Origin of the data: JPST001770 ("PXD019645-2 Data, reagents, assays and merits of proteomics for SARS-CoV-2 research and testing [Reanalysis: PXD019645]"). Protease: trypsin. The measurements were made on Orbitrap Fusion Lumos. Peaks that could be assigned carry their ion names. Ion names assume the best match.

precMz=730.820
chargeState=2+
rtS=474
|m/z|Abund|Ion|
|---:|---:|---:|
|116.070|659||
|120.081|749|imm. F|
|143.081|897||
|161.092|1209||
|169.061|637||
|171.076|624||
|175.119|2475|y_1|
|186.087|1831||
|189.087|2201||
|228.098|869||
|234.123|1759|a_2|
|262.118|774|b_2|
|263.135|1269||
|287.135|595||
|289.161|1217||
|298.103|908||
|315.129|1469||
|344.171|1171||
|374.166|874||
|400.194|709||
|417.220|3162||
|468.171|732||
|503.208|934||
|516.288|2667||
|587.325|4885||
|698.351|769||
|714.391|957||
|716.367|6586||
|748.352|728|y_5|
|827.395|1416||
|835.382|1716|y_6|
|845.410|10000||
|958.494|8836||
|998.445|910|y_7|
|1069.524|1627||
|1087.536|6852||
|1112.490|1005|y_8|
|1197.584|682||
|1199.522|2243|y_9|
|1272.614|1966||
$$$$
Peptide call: NFSNYSSWHYR
ID confidence: high, 99%
Calculated monoisotopic mass: 1459.6269 Da; Share of listed intensity explained: 15%; Bond coverage: 6 of 10; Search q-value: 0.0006; Observed mass: 1459.625 Da; Residues whose order the peaks leave open: N1-F2, S7-Y10